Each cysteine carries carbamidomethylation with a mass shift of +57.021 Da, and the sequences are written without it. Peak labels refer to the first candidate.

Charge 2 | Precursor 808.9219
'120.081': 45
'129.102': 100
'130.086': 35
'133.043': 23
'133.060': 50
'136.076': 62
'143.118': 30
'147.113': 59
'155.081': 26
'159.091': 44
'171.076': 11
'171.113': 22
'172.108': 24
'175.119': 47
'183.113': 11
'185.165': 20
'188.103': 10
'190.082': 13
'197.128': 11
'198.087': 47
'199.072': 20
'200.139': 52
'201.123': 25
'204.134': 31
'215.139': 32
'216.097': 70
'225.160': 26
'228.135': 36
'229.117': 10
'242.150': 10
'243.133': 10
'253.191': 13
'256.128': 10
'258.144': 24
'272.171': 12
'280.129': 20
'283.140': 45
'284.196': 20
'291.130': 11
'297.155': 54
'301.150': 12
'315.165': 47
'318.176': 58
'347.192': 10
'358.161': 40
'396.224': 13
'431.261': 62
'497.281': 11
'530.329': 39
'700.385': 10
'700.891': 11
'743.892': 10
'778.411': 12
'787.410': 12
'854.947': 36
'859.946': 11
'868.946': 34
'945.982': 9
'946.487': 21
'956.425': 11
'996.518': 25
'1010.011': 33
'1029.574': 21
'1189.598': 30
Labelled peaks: 147.113 = y1+ +K | 204.134 = y2+ +G | 318.176 = y3+ +N | 431.261 = y4+ +L | 530.329 = y5+ +V | 1029.574 = y10+ | 1189.598 = y11+ +C | 216.097 = b2+ +QS | 315.165 = b3+ +V | 129.102 = y1-H2O+ | 130.086 = y1-NH3+ | 301.150 = y3-NH3+ | 198.087 = b2-H2O+ | 199.072 = b2-NH3+ | 297.155 = b3-H2O+ | 956.425 = b9-H2O+ | 188.103 = a2+ | 133.043 = Imm-C(cam)
Hits:
- QSVLCGSQNIVLNGK (high, 99%)
Molecular formula: C67H117N21O23S

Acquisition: The biological source of the sample is Homo sapiens. Recorded for this sample: strain: UM-UC-3; material: cultured cells; genotype: empty vector control; health: urothelial carcinoma; medium: DMEM GlutaMAX with 10% fetal calf serum. Proteolysis: trypsin. MS/MS on Q Exactive, fragmentation by HCD.